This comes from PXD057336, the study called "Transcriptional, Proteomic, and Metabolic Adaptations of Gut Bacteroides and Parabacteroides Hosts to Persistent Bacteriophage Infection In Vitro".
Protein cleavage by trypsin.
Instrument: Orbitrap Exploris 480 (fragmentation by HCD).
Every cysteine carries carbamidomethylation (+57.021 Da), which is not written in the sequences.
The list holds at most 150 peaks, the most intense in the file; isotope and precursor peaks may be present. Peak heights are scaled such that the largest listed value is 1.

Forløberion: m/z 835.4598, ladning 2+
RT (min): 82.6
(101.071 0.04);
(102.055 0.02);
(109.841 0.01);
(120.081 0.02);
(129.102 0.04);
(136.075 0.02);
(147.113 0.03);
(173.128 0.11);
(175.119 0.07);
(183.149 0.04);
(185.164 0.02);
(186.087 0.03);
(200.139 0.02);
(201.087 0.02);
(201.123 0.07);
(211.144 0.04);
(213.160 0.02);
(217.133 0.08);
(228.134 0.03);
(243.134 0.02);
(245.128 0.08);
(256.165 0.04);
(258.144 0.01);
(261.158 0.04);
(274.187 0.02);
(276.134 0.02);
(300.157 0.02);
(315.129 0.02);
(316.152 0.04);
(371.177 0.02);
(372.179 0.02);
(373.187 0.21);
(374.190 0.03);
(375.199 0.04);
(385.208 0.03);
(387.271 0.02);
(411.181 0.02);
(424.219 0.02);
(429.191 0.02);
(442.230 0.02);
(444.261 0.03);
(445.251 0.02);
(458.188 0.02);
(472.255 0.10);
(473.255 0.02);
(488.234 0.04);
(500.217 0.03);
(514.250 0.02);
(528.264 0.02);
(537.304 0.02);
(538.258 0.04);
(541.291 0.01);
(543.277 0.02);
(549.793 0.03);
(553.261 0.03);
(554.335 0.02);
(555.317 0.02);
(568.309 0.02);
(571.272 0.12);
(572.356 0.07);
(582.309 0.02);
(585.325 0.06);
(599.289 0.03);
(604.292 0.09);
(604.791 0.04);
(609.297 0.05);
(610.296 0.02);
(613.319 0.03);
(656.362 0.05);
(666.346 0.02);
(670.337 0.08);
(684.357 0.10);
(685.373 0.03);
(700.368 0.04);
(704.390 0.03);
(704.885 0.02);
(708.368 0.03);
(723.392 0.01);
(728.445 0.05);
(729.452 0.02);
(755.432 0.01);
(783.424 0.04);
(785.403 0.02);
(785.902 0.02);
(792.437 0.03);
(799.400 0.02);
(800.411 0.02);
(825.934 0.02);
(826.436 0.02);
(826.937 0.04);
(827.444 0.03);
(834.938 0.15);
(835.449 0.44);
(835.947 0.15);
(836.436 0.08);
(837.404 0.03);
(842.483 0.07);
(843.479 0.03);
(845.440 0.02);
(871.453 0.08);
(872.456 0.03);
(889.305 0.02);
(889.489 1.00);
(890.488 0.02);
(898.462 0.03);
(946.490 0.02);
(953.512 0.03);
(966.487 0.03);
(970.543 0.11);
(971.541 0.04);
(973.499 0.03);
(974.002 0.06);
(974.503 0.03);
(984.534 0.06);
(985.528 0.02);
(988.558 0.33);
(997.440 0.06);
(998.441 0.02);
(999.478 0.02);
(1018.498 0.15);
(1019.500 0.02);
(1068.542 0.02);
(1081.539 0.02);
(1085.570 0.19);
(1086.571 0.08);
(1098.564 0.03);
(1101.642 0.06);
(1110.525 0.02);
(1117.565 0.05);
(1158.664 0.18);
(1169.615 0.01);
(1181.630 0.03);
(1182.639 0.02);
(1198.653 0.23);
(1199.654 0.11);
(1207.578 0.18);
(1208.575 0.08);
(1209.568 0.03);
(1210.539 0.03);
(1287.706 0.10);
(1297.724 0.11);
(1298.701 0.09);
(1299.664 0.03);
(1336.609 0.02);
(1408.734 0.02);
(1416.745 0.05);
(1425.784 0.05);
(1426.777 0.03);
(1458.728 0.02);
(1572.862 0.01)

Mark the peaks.
175.119 y1 | 274.187 y2 | 387.271 y3 | 572.356 y5 | 728.445 y7 | 842.483 y8 | 970.543 y9 | 1085.570 y10 | 1198.653 y11 | 1297.724 y12 | 1425.784 y13 | 1572.862 y14 | 245.128 b2 | 373.187 b3 | 472.255 b4 | 700.368 b6 | 1098.564 b10 | 953.512 y9-NH3 | 1068.542 y10-NH3 | 1181.630 y11-NH3 | 704.390 y13-H2O++ | 568.309 b5-NH3 | 1081.539 b10-NH3 | 217.133 a2 | 444.261 a4 | 826.937 p-NH3++ | 835.449 p++ | 101.071 immonium Q | 120.081 immonium F | 374.190 b3 13C | 473.255 b4 13C | 729.452 y7 13C | 827.444 p-NH3++ 13C | 835.947 p++ 13C | 843.479 y8 13C | 971.541 y9 13C | 1086.571 y10 13C | 1182.639 y11-NH3 13C | 1199.654 y11 13C | 1426.777 y13 13C

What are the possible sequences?
#1 PFQVLDQNGVGQLVR (prob. 0.99)

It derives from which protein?
Pyruvate, phosphate dikinase (BT_0644, Q8AA21, Bacteroides thetaiotaomicron), residues 832 to 846; number of other genes with the same peptide: 22.

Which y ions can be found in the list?
y1, y2, y3, y5, y7, y8, y9, y10, y11, y12, y13 and y14.

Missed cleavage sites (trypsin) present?
None present.

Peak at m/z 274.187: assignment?
The identity of the m/z 274.187 peak is y2: the last 2 residues (VR), charge 1+.